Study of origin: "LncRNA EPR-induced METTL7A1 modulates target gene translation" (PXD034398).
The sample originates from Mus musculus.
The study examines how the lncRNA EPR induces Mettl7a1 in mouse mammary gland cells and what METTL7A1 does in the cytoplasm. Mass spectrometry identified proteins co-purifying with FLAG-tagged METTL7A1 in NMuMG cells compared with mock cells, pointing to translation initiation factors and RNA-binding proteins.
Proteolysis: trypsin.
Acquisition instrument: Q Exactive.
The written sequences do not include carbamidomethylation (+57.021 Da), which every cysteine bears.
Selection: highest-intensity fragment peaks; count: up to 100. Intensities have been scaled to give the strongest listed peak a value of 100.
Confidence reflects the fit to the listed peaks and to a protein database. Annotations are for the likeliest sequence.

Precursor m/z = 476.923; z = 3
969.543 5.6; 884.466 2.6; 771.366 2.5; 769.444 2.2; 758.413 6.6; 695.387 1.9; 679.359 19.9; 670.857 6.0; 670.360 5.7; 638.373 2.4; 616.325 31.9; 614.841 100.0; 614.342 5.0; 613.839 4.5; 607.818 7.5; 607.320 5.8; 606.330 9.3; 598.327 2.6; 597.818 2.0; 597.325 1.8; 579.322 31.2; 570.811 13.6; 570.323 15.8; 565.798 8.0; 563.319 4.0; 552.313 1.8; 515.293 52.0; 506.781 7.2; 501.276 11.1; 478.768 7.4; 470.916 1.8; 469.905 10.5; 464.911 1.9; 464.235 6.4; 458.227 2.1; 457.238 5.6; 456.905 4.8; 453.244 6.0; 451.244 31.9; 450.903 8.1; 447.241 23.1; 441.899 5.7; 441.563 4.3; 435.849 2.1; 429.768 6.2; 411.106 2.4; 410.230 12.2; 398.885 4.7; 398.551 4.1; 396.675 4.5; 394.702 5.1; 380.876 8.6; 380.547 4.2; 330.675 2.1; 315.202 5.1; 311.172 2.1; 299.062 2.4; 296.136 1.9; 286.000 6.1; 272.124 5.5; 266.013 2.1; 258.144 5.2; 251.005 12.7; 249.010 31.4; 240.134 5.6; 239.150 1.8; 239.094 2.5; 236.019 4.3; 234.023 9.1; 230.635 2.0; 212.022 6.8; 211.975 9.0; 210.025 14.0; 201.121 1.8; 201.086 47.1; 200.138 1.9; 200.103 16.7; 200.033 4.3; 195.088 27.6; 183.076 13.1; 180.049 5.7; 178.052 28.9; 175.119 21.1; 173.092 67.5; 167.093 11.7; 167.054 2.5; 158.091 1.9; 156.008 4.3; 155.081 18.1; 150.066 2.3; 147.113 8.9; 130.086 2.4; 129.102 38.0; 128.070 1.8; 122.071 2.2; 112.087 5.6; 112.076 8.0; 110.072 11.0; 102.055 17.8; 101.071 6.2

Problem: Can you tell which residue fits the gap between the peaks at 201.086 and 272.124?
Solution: Observed difference: 71.038. Matching residue: alanine (A). Residue mass: 71.037.

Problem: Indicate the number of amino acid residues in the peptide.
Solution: It has 12 residues.

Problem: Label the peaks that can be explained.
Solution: {"imm. Q": 101.071, "imm. E": 102.055, "imm. R-NH3": 112.087, "y1-NH3": 158.091, "a2": 173.092, "y1": 175.119, "b2-H2O": 183.076, "AQ internal": 200.103, "b2": 201.086, "y3 2+": 230.635, "b3": 272.124, "y5 2+": 330.675, "y6 2+": 394.702, "y10 3+": 410.230, "y7 2+": 451.244, "y11 3+": 453.244, "EAQK internal": 457.238, "prec-H2O 3+": 470.916, "y8-NH3 2+": 506.781, "y8 2+": 515.293, "y9-H2O 2+": 570.323, "y9-NH3 2+": 570.811, "y9 2+": 579.322, "y10-NH3 2+": 606.330, "y10 2+": 614.841, "y11-H2O 2+": 670.360, "y11-NH3 2+": 670.857, "y11 2+": 679.359, "y6-NH3": 771.366, "y7-NH3": 884.466}

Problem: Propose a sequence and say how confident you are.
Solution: {"AEAQKLQAERER": 0.99}